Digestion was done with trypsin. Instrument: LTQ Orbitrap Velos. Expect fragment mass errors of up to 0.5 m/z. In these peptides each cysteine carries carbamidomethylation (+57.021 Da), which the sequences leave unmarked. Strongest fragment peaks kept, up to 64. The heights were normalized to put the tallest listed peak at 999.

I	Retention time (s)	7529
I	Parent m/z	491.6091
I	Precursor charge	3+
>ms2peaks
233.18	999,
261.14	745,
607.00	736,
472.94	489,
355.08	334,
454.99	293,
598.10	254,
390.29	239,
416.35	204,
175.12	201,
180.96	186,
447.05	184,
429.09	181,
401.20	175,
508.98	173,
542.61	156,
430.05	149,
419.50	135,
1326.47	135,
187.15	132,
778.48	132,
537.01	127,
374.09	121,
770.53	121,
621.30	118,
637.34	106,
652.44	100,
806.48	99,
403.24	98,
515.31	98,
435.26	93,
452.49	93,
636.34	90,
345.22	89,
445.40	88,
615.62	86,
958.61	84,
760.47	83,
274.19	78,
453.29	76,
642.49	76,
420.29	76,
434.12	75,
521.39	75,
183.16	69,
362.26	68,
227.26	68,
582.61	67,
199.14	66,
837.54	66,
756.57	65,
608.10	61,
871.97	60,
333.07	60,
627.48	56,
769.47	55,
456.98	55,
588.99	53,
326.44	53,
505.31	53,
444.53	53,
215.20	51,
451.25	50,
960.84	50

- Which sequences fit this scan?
    FLEFVGQHVAAVR | confident, 99%

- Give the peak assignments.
  * 175.12 = y1
* 233.18 = a2
* 261.14 = b2
* 274.19 = y2
* 345.22 = y3
* 390.29 = b3
* 416.35 = y4
* 419.50 = y8²⁺
* 515.31 = y5
* 542.61 = y10²⁺
* 607.00 = y11²⁺
* 636.34 = b5
* 652.44 = y6
* 837.54 = y8
* 958.61 = b8

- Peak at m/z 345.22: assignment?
  You are looking at y3 at m/z 345.22, which corresponds to the last 3 residues (AVR), charge 1+.